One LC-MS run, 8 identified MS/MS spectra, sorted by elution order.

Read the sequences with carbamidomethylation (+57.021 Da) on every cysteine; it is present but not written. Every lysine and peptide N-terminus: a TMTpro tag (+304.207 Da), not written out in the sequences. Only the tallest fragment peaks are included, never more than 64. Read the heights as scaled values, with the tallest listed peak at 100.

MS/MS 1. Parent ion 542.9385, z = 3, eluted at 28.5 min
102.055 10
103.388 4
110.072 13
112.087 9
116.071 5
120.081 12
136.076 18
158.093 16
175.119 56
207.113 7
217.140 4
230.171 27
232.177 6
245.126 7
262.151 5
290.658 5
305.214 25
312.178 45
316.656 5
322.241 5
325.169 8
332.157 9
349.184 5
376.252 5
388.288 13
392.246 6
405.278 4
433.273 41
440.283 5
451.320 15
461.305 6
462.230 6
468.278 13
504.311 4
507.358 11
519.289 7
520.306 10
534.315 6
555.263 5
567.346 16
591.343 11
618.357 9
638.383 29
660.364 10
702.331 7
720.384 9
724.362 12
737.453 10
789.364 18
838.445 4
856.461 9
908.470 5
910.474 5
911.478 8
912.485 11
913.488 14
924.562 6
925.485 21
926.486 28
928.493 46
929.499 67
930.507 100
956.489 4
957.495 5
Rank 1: QM(ox)SGLSFQDHR at M+1
Probability correct: 99%
Formula: C62[13C]7H109N19[15N]2O22S; Intensity explained: 29%; Bond coverage: 7 of 10; Precursor neutral mass: 1625.794 Da (M+1 peak)
Interpreted peaks: 110.072 (immonium H) | 112.087 (immonium R-NH3) | 120.081 (immonium F) | 158.093 (y1-NH3+) | 175.119 (y1+) | 305.214 (whole tag) | 312.178 (y2+) | 405.278 (a1+) | 433.273 (b1+) | 555.263 (y4+) | 660.364 (b4-CH4SO+) | 702.331 (y5+) | 724.362 (b4+) | 789.364 (y6+)

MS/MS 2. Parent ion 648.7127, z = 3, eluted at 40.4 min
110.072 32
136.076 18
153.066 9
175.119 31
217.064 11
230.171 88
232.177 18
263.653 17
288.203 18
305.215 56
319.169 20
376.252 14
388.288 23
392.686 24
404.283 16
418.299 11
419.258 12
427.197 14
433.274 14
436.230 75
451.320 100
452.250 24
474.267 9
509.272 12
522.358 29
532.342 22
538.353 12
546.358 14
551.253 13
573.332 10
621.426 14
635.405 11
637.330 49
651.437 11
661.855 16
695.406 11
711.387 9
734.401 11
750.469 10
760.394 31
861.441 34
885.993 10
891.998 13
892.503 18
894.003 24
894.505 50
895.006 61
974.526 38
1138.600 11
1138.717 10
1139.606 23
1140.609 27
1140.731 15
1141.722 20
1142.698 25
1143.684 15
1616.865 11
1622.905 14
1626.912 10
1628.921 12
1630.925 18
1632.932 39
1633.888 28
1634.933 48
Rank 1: AGVYRENVEVAK at M+1
Probability correct: 99%
Formula: C74[13C]14H145N19[15N]4O25; Intensity explained: 21%; Bond coverage: 8 of 11; Precursor neutral mass: 1943.116 Da (M+1 peak)
Interpreted peaks: 136.076 (immonium Y) | 305.215 (whole tag) | 376.252 (b1+) | 433.274 (b2+) | 451.320 (y1+) | 522.358 (y2+) | 532.342 (b3+) | 621.426 (y3+) | 661.855 (b9++) | 695.406 (b4+) | 711.387 (b10++) | 750.469 (y4+)

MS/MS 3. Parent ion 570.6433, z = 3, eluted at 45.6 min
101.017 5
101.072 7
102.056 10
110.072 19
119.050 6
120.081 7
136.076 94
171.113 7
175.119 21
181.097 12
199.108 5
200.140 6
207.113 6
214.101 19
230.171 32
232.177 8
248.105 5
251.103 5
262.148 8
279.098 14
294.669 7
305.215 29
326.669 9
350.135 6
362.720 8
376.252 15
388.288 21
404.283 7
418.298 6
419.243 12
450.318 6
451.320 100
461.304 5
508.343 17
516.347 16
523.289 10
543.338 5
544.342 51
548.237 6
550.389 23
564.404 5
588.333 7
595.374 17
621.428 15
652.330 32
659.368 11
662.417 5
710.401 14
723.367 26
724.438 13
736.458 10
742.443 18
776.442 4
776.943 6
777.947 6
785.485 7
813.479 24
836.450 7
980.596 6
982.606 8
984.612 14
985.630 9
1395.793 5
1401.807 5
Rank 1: AM(ox)EALYDSGK at M+1
Probability correct: 99%
Formula: C62[13C]14H123N13[15N]4O24S; Intensity explained: 42%; Bond coverage: 9 of 9; Precursor neutral mass: 1708.908 Da (M+1 peak)
Interpreted peaks: 102.056 (immonium E) | 136.076 (immonium Y) | 305.215 (whole tag) | 376.252 (b1+) | 451.320 (y1+) | 508.343 (y2+) | 523.289 (b2+) | 588.333 (b3-CH4SO+) | 595.374 (y3+) | 652.330 (b3+) | 659.368 (b4-CH4SO+) | 710.401 (y4+) | 723.367 (b4+) | 836.450 (b5+)

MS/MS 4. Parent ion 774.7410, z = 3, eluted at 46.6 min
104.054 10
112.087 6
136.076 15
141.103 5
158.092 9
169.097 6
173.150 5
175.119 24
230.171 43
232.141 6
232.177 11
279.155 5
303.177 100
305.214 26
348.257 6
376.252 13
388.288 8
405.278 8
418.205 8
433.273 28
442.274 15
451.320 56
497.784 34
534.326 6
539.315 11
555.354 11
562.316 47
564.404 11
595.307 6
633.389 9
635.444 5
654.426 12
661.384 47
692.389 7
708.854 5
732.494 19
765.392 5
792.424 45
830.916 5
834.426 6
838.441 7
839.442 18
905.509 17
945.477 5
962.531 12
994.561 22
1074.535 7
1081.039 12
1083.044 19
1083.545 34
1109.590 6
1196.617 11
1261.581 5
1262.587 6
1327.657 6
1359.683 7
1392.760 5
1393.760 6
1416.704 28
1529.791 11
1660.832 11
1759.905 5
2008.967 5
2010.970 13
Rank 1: QEVMIGYSDSGKDAGR at M+1
Probability correct: 99%
Formula: C86[13C]14H163N23[15N]4O33S; Intensity explained: 60%; Bond coverage: 13 of 15; Precursor neutral mass: 2321.201 Da (M+1 peak)
Interpreted peaks: 104.054 (immonium M) | 112.087 (immonium R-NH3) | 136.076 (immonium Y) | 158.092 (y1-NH3+) | 175.119 (y1+) | 232.141 (y2+) | 303.177 (y3+) | 305.214 (whole tag) | 405.278 (a1+) | 418.205 (y4+) | 433.273 (b1+) | 497.784 (y7++) | 534.326 (a2+) | 562.316 (b2+) | 633.389 (a3+) | 661.384 (b3+) | 692.389 (int(DSGK)) | 708.854 (y11++) | 765.392 (y12++) | 792.424 (b4+) | 830.916 (y13++) | 905.509 (b5+) | 962.531 (b6+) | 994.561 (y7+) | 1109.590 (y8+) | 1196.617 (y9+) | 1327.657 (b9+) | 1359.683 (y10+) | 1416.704 (y11+) | 1529.791 (y12+) | 1660.832 (y13+) | 1759.905 (y14+)

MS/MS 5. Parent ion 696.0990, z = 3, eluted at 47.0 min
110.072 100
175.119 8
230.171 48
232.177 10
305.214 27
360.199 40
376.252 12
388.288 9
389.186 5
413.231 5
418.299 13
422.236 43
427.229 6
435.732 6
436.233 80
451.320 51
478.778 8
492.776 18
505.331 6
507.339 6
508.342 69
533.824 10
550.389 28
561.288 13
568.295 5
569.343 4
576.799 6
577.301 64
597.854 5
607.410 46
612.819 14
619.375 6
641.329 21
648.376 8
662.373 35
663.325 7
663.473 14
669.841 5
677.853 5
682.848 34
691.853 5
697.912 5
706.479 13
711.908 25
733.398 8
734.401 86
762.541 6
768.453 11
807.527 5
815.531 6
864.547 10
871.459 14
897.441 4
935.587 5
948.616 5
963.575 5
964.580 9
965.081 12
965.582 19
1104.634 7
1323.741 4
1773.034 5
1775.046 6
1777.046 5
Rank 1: AKEEAGEVIVK at M+1
Probability correct: 99%
Formula: C75[13C]21H164N16[15N]6O27; Intensity explained: 20%; Bond coverage: 8 of 10; Precursor neutral mass: 2085.275 Da (M+1 peak)
Interpreted peaks: 305.214 (whole tag) | 376.252 (b1+) | 451.320 (y1+) | 533.824 (b4++) | 550.389 (y2+) | 569.343 (b5++) | 597.854 (b6++) | 662.373 (b7++) | 663.473 (y3+) | 711.908 (b8++) | 762.541 (y4+) | 768.453 (b9++) | 1323.741 (b7+)

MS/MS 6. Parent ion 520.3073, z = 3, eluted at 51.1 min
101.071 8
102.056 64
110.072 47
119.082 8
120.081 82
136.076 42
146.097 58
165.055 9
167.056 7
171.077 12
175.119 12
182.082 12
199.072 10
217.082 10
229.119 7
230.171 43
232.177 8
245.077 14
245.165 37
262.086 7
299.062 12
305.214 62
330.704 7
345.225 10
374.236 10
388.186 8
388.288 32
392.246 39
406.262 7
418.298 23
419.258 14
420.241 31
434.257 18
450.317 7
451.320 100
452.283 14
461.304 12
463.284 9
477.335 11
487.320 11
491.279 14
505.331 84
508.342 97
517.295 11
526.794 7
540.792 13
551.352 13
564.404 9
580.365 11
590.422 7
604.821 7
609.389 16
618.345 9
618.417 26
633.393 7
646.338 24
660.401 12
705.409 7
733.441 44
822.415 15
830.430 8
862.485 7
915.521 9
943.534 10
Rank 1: SLIDESTGK at M+1
Probability correct: 99%
Formula: C55[13C]14H118N12[15N]4O23; Intensity explained: 41%; Bond coverage: 8 of 8; Precursor neutral mass: 1557.900 Da (M+1 peak)
Interpreted peaks: 102.056 (immonium E) | 305.214 (whole tag) | 392.246 (b1+) | 451.320 (y1+) | 477.335 (a2+) | 487.320 (b2-H2O+) | 505.331 (b2+) | 508.342 (y2+) | 590.422 (a3+) | 609.389 (y3+) | 618.417 (b3+) | 733.441 (b4+) | 862.485 (b5+)

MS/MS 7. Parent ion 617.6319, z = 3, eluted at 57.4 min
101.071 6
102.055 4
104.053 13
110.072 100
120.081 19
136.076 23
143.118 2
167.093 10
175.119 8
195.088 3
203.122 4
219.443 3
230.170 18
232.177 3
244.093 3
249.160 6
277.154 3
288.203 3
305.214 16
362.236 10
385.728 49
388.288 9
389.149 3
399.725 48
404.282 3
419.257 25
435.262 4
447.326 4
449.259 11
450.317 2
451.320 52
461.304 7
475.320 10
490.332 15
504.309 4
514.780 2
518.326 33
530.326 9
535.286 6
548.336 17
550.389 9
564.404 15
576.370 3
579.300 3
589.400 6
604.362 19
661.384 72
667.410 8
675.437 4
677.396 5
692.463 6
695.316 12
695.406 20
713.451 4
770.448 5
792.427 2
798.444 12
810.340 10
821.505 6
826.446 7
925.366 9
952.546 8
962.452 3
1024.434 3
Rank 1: GVSFMVDN(deam)CSTTAR at M+1
Probability correct: 90%
Formula: C70[13C]7H125N19[15N]2O27S2; Intensity explained: 22%; Bond coverage: 10 of 13; Precursor neutral mass: 1849.874 Da (M+1 peak)
Interpreted peaks: 104.053 (immonium M) | 120.081 (immonium F) | 175.119 (y1+) | 305.214 (whole tag) | 362.236 (b1+) | 461.304 (b2+) | 530.326 (b3-H2O+) | 535.286 (y5+) | 548.336 (b3+) | 667.410 (a4+) | 677.396 (b4-H2O+) | 695.316 (y6+) | 695.406 (b4+) | 810.340 (y7+) | 826.446 (b5+) | 925.366 (y8+) | 1024.434 (y9+)

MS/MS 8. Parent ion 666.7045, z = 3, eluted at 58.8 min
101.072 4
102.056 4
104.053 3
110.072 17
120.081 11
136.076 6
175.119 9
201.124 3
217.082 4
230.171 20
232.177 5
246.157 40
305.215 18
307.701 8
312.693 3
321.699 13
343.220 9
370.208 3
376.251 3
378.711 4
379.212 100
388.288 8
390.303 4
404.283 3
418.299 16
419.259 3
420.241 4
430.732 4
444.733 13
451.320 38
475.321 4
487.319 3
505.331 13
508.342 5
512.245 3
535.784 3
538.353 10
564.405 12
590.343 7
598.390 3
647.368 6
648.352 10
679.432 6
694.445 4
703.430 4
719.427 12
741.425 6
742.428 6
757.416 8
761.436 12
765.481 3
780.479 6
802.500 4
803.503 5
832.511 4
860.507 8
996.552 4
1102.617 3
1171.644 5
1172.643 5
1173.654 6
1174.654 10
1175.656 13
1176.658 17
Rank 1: LSHDMLSETDIK at M+1
Probability correct: 99%
Formula: C74[13C]14H147N17[15N]4O28S; Intensity explained: 48%; Bond coverage: 10 of 11; Precursor neutral mass: 1997.092 Da (M+1 peak)
Interpreted peaks: 102.056 (immonium E) | 104.053 (immonium M) | 110.072 (immonium H) | 201.124 (int(LS)) | 217.082 (int(SE)) | 305.215 (whole tag) | 312.693 (b3-H2O++) | 321.699 (b3++) | 370.208 (b4-H2O++) | 379.212 (b4++) | 390.303 (a1+) | 418.299 (b1+) | 444.733 (b5++) | 451.320 (y1+) | 487.319 (b2-H2O+) | 505.331 (b2+) | 535.784 (b7-H2O++) | 564.405 (y2+) | 679.432 (y3+) | 757.416 (b4+) | 780.479 (y4+) | 996.552 (y6+)

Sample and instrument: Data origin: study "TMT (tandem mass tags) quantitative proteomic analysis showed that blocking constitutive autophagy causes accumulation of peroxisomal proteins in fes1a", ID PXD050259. Biological source: Arabidopsis thaliana. Recorded for this sample: material: seedlings; medium: MS solid medium. Proteolytic enzyme: trypsin. The fragmentation method was HCD, and the measurements were made on Q Exactive HF.